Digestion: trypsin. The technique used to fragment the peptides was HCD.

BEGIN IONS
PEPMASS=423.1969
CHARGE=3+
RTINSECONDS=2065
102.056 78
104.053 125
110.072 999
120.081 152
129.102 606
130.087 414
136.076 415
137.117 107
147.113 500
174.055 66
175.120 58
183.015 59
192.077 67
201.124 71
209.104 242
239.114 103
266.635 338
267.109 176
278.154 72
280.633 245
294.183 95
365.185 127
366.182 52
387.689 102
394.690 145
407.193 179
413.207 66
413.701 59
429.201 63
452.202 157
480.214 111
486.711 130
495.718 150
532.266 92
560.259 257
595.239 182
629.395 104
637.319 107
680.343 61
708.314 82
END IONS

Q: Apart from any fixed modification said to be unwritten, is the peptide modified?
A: Affirmative: deamidation on N8.

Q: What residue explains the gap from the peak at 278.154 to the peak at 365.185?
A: Measured gap 87.031 versus residue mass 87.032: a match to serine (S).

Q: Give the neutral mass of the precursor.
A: Evaluating 3 × (m/z − 1.00728) gives 1266.569 Da.

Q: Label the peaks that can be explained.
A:
102.056 Imm-E
104.053 Imm-M
110.072 Imm-H
129.102 y1-H2O
130.087 y1-NH3
147.113 y1
239.114 a2
267.109 b2
278.154 y2
280.633 b5(2+)
365.185 y3
394.690 b7(2+)
452.202 b8(2+)
480.214 y4
486.711 b9-H2O(2+)
495.718 b9(2+)
532.266 a5
560.259 b5
595.239 y5

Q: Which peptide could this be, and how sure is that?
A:
1. HEVGHIDN[Deamidated]SMK - 99%

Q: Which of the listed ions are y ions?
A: y1, y2, y3, y4 and y5.

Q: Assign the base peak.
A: The identity of the m/z 110.072 peak is Imm-H: the immonium ion of histidine.

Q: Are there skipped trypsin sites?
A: No missed cleavages.

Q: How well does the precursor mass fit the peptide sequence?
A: Since the calculated m/z is 423.1960, the error works out to +2.0 ppm.